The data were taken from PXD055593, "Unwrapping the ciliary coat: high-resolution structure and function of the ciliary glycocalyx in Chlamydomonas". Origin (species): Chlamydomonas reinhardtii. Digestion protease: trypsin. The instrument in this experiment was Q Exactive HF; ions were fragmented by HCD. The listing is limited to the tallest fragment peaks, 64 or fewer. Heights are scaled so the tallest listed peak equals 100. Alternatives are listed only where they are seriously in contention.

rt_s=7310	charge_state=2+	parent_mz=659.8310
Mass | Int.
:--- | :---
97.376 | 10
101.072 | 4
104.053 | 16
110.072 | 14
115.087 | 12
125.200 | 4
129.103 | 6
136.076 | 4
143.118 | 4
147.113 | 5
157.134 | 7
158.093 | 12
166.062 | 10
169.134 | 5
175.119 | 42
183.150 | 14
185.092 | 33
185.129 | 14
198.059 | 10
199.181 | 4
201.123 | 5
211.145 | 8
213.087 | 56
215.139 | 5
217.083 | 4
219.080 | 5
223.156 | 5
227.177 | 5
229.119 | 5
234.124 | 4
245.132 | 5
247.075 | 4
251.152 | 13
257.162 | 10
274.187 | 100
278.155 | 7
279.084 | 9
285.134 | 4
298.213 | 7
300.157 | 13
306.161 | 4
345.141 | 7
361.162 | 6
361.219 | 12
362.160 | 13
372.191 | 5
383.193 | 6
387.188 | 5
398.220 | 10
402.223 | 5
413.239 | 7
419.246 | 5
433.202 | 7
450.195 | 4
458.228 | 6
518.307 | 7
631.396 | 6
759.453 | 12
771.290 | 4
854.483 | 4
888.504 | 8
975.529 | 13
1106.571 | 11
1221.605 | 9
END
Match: PDMSEQLVLMR (very high, 99%)
Modified residues: none
Formula: C55H95N15O18S2
Monoisotopic mass: 1317.6421 Da
Explained intensity: 37%
Bond coverage: 10 of 10
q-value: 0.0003
Precursor neutral mass: 1317.647 Da
Peptide ends: one end was not made by the enzyme
What each peak is:
ion	m/z
b2	213.087
y1	175.119
a2	185.092
Imm-M	104.053
y8	975.529
y6	759.453
y1-NH3	158.093
y9	1106.571
y10	1221.605
y7	888.504
y4	518.307
internal SEQ	345.141
y5	631.396
internal SEQL	458.228
y3-NH3	402.223
y3	419.246
y2	306.161
Imm-Q	101.072